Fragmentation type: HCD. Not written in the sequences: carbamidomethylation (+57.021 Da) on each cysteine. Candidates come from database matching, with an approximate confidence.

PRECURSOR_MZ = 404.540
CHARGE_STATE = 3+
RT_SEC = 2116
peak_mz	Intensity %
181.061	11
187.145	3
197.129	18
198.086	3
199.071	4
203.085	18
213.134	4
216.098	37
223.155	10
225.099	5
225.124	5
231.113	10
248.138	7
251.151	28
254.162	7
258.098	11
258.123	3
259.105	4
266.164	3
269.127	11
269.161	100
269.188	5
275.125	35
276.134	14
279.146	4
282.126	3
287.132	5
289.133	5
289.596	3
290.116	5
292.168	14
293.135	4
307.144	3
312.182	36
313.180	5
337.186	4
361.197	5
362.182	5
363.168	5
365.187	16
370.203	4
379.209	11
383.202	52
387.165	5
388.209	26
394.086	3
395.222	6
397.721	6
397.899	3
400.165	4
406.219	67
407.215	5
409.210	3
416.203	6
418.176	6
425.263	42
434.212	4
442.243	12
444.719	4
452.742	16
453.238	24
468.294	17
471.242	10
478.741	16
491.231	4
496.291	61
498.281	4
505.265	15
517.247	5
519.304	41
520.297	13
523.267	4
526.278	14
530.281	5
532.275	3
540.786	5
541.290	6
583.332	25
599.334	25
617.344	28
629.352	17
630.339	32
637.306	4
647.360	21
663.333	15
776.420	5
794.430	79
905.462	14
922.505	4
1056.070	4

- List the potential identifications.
  MASQFQIHHL [high]

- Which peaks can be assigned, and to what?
  y2+ (269.161); y3+ (406.219); y4+ (519.304); y5+ (647.360); y6+ (794.430); y6++ (397.721); y8++ (505.265); y9++ (540.786); b2+ (203.085); b3+ (290.116); b4+ (418.176); y2-H2O+ (251.151); y3-H2O+ (388.209); y5-NH3+ (630.339); y7-NH3+ (905.462); y7-NH3++ (453.238); y9-NH3++ (532.275); b4-H2O+ (400.165); internal ASQ-H2O (269.127); internal ASQ (287.132); internal SQF (363.168); internal QIH (379.209); internal FQIH (526.278); y9++ M+1 (541.290)